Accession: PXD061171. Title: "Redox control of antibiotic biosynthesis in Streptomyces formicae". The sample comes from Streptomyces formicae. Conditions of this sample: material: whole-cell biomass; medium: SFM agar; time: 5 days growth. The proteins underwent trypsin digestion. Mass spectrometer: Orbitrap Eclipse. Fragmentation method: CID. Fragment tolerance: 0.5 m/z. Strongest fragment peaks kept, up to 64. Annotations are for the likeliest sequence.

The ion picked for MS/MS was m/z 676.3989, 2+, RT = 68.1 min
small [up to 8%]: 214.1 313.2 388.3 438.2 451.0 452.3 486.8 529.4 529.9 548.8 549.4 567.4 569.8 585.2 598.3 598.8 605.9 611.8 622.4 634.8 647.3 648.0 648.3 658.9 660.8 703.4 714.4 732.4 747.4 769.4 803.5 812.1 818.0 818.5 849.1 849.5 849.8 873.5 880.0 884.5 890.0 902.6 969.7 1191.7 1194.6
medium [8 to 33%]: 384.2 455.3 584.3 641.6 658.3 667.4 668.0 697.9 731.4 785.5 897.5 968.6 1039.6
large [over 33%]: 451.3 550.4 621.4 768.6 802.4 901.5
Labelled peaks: 214.1: b3 | 313.2: b4 | 384.2: b5 | 451.3: y1 | 452.3: y1 13C | 455.3: b6 | 550.4: y2 | 569.8: y8²⁺ | 584.3: b7 | 585.2: b7 13C | 621.4: y3 | 622.4: y3 13C | 648.0: y10²⁺ | 667.4: p-H2O²⁺ | 703.4: a8 | 731.4: b8 | 732.4: b8 13C | 768.6: y4 | 769.4: y4 13C | 802.4: b9 | 803.5: b9 13C | 873.5: a10 | 897.5: y5 | 901.5: b10 | 902.6: b10 13C | 968.6: y6 | 969.7: y6 13C | 1039.6: y7
Proposed sequence: GVGVAAEFAVK[TMTpro]
Match confidence: firm, 99%
Also possible: none close
Modifications: a TMTpro tag on K11; Formula: C56[13C]7H103N13[15N]2O17; Matched intensity: 77%; From protein: Heparin binding hemagglutinin HbhA (KY5_3754c, A0A291QAW6); Species: Streptomyces formicae; Precursor neutral mass: 1350.783 Da